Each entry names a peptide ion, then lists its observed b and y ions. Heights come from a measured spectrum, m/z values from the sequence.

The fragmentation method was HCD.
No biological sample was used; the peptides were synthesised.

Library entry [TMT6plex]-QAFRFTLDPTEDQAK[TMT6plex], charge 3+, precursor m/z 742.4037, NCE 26
-----
358.229[10] = b1
376.276[30] = y1
447.313[30] = y2
509.274[30] = y7^2+
575.371[60] = y3
604.835[999] = b8^2+
690.398[30] = y4
703.885[10] = b10^2+
768.406[20] = b11^2+
825.920[50] = b12^2+
1017.541[180] = y7
-----

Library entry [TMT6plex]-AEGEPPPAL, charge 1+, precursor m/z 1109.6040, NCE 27
-----
300.192[60] = y3
301.207[30] = b1
397.245[200] = y4
430.250[90] = b2
487.271[50] = b3
494.297[999] = y5
616.314[969] = b4
713.367[290] = b5
810.419[40] = b6
978.509[60] = b8
-----

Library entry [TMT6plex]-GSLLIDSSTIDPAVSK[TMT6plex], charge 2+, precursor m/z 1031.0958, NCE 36
-----
287.192[40] = b1
374.224[110] = b2
376.276[130] = y1
463.308[270] = y2
487.308[250] = b3
562.376[100] = y3
600.392[390] = b4
633.413[30] = y4
713.476[170] = b5
730.466[999] = y5
828.503[380] = b6
845.493[120] = y6
915.535[70] = b7
958.577[30] = y7
1002.567[50] = b8
1059.625[50] = y8
1103.615[80] = b9
1146.657[30] = y9
1216.699[50] = b10
1233.689[120] = y10
1331.726[390] = b11
1348.716[80] = y11
1461.800[40] = y12
1499.815[30] = b13
1574.884[20] = y13
1598.884[20] = b14
-----

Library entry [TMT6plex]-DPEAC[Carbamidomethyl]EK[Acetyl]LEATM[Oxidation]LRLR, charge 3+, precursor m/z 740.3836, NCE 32
-----
175.119[370] = y1
279.198[50] = y4^2+
288.203[100] = y2
345.197[999] = b1
403.239[30] = y6^2+
438.758[140] = y7^2+
503.279[20] = y8^2+
551.258[200] = b7^2+
557.388[30] = y4
571.292[210] = b3
607.800[40] = b8^2+
642.330[240] = b4
644.874[70] = y10^2+
709.395[30] = y11^2+
802.360[140] = b5
824.929[60] = y13^2+
931.403[210] = b6
937.977[300] = y15^2+
1005.551[30] = y8
1023.016[40] = b15^2+
1101.508[190] = b7
1214.592[60] = b8
1343.635[40] = b9
-----

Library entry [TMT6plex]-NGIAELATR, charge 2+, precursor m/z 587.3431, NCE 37
-----
175.119[679] = y1
276.167[60] = y2
344.213[190] = b1
347.204[60] = y3
401.235[160] = b2
460.288[400] = y4
514.319[290] = b3
585.356[280] = b4
589.330[50] = y5
660.367[190] = y6
714.398[999] = b5
827.482[380] = b6
830.473[280] = y8
898.520[310] = b7
-----

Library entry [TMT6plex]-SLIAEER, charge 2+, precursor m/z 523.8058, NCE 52
-----
175.119[999] = y1
304.162[519] = y2
317.202[829] = b1
430.286[869] = b2
433.204[30] = y3
504.241[60] = y4
543.370[430] = b3
614.407[150] = b4
617.325[30] = y5
730.409[20] = y6
743.450[20] = b5
-----

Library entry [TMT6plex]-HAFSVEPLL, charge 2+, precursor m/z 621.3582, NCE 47
-----
132.102[50] = y1
245.186[210] = y2
336.687[220] = b4^2+
342.239[80] = y3
367.229[999] = b1
438.266[949] = b2
585.335[579] = b3
672.367[659] = b4
771.435[110] = b5
900.478[70] = b6
-----

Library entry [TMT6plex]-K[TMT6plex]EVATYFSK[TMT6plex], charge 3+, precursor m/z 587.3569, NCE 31
-----
294.218[110] = b1^2+
305.692[30] = y3^2+
358.739[879] = b2^2+
376.276[310] = y1
408.273[799] = b3^2+
443.792[869] = b4^2+
463.308[789] = y2
494.316[999] = b5^2+
575.847[889] = b6^2+
610.376[959] = y3
649.381[420] = b7^2+
692.897[150] = b8^2+
716.471[60] = b2
773.440[500] = y4
815.539[70] = b3
874.487[470] = y5
886.576[110] = b4
945.524[410] = y6
987.624[120] = b5
1044.593[140] = y7
1150.687[80] = b6
1173.635[70] = y8
1297.756[40] = b7
1384.788[30] = b8
-----

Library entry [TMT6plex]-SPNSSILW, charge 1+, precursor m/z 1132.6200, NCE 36
-----
205.097[20] = y1
317.202[609] = b1
318.181[20] = y2
414.255[10] = b2
528.298[190] = b3
615.330[350] = b4
702.362[999] = b5
815.446[350] = b6
816.425[30] = y7
928.530[130] = b7
-----

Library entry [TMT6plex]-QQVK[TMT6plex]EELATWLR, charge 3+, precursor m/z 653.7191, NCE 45
-----
175.119[999] = y1
288.203[90] = y2
358.229[380] = b1
471.810[60] = b4^2+
474.282[110] = y3
486.287[390] = b2
536.332[150] = b5^2+
575.330[70] = y4
585.356[210] = b3
600.853[639] = b6^2+
646.367[120] = y5
657.395[290] = b7^2+
687.901[30] = y9^2+
692.914[250] = b8^2+
737.435[30] = y10^2+
743.438[80] = b9^2+
759.451[190] = y6
801.464[60] = y11^2+
888.494[150] = y7
1017.536[150] = y8
1200.699[60] = b6
-----

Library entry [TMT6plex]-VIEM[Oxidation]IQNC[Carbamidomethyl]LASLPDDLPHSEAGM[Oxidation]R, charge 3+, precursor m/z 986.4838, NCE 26
-----
175.119[51] = y1
329.239[51] = b1
379.176[31] = y3
402.177[51] = y7^2+
442.323[71] = b2
450.213[71] = y4
450.703[296] = y8^2+
507.245[143] = y9^2+
564.759[112] = y10^2+
571.365[51] = b3
579.255[31] = y5
666.288[61] = y6
670.799[663] = y12^2+
718.401[112] = b4
727.341[82] = y13^2+
770.857[122] = y14^2+
806.375[51] = y15^2+
831.485[245] = b5
900.399[367] = y8
959.543[275] = b6
1013.483[82] = y9
1073.586[163] = b7
1128.510[31] = y10
1146.582[41] = b18^2+
1233.617[102] = b8
1243.537[31] = y11
1254.619[41] = b20^2+
1340.590[999] = y12
1346.701[41] = b9
1417.738[82] = b10
1453.674[71] = y13
1504.770[71] = b11
1540.706[102] = y14
1611.743[61] = y15
1617.854[61] = b12
-----